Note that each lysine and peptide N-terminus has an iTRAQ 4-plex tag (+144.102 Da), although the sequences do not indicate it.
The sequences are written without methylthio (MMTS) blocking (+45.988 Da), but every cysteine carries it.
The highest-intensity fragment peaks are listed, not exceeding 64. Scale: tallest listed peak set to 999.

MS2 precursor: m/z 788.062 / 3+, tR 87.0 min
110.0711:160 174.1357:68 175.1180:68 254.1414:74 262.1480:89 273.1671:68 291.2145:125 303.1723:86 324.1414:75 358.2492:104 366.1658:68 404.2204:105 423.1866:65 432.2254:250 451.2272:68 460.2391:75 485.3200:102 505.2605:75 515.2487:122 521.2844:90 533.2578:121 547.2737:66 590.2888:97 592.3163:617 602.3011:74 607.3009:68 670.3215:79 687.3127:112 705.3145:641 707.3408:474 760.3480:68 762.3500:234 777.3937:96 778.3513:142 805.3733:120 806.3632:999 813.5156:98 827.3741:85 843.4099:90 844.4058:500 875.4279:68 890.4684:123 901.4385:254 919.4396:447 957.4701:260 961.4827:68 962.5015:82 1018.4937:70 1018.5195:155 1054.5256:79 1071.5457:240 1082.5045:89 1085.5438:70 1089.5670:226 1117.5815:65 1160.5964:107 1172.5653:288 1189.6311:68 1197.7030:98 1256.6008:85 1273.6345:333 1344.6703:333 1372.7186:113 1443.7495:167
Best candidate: GTETGDTIVATTNLHDAAQFR
Probability: 99%
Monoisotopic mass: 2361.1683 Da; Matched intensity: 69%; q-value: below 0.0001; Order not fixed by the main ion series: G1-E3, T4-G5, N13-L14, A18-F20
Peak assignments:
- 175.1180: y1
- 521.2844: y4
- 592.3163: y5
- 707.3408: y6
- 844.4058: y7
- 1071.5457: y9
- 1172.5653: y10
- 1273.6345: y11
- 1344.6703: y12
- 1443.7495: y13
- 432.2254: b3
- 590.2888: b5
- 705.3145: b6
- 806.3632: b7
- 919.4396: b8
- 1018.5195: b9
- 1089.5670: b10
- 827.3741: y7-NH3
- 1054.5256: y9-NH3
- 1256.6008: y11-NH3
- 957.4701: y18-NH3^2
- 515.2487: b4-H2O
- 687.3127: b6-H2O
- 901.4385: b8-H2O
- 1085.5438: b20-H2O^2
- 174.1357: a1
- 404.2204: a3
- 110.0711: H immonium

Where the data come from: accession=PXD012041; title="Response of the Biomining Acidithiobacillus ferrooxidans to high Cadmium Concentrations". The sample was taken from Acidithiobacillus ferrooxidans ATCC 53993. Experimental condition: strain: ATCC 53993; material: cells; itraq mix: control (114), adapted to 100 mM CdSO4 (115), 60 min shock in 75 mM CdSO4 (116). Protease: trypsin. Instrument | TripleTOF 5600.